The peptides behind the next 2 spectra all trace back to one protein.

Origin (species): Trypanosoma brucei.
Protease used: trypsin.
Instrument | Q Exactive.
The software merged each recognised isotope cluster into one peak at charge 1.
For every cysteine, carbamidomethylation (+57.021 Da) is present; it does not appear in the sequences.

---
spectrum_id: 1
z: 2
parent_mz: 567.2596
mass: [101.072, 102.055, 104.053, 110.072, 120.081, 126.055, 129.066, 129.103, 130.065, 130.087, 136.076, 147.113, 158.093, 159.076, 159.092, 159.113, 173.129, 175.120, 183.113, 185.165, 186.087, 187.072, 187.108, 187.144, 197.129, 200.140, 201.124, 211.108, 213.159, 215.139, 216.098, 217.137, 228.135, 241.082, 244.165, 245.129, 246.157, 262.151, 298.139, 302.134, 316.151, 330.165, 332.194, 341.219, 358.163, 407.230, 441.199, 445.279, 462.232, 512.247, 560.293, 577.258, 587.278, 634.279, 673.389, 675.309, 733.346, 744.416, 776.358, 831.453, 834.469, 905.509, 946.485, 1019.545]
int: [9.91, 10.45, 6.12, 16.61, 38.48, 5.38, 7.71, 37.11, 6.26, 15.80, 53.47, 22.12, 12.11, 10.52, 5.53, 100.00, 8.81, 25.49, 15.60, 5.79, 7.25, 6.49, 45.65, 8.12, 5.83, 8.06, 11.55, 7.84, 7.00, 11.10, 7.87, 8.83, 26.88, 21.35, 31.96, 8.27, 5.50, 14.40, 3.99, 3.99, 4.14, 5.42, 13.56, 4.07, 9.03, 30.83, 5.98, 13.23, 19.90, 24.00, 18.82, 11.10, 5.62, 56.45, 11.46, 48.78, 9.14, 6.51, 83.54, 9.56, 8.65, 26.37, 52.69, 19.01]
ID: [+42.0106]-TDVTYSYSR, high
Explained peaks:
* 175.120 = y1
* 262.151 = y2
* 512.247 = y4
* 675.309 = y5
* 776.358 = y6
* 358.163 = b3
* 158.093 = y1-NH3
* 245.129 = y2-NH3
* 241.082 = b2-H2O
* 441.199 = b4-H2O
* 330.165 = a3
* 298.139 = internal-DVT-H2O
* 316.151 = internal-DVT
* 136.076 = imm. Y

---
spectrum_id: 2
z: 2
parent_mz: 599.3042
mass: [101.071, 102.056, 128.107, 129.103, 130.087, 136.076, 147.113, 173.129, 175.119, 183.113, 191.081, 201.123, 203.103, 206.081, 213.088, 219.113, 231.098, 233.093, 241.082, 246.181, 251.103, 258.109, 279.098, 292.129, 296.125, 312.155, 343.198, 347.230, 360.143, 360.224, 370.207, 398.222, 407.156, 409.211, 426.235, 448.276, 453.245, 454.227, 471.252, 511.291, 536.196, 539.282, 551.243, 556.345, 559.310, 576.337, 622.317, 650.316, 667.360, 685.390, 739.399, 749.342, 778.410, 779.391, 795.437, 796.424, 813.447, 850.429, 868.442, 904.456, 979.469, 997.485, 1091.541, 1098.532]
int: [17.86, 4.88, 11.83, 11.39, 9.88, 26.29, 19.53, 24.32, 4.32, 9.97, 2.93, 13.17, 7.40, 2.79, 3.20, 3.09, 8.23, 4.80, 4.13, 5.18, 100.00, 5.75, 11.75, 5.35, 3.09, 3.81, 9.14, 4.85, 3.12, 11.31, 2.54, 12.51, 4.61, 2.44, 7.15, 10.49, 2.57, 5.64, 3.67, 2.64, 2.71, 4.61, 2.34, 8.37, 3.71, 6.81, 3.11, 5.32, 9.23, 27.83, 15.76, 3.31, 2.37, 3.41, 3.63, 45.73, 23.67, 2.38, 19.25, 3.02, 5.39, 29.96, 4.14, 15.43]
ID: VTEEYQTTVK, high
Explained peaks:
* 147.113 = y1
* 246.181 = y2
* 347.230 = y3
* 448.276 = y4
* 576.337 = y5
* 739.399 = y6
* 370.207 = y6++
* 868.442 = y7
* 997.485 = y8
* 1098.532 = y9
* 201.123 = b2
* 129.103 = y1-H2O
* 130.087 = y1-NH3
* 559.310 = y5-NH3
* 850.429 = y7-H2O
* 979.469 = y8-H2O
* 183.113 = b2-H2O
* 312.155 = b3-H2O
* 173.129 = a2
* 360.143 = internal-TEE
* 101.071 = imm. Q
* 102.056 = imm. E
* 136.076 = imm. Y

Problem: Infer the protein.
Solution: Dynein, putative (Tb11.01.5910, Q382A7).

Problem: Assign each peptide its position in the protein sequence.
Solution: TDVTYSYSR (2-10), VTEEYQTTVK (560-569).

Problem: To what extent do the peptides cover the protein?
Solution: They cover 3% of the protein, 19 of its 602 residues.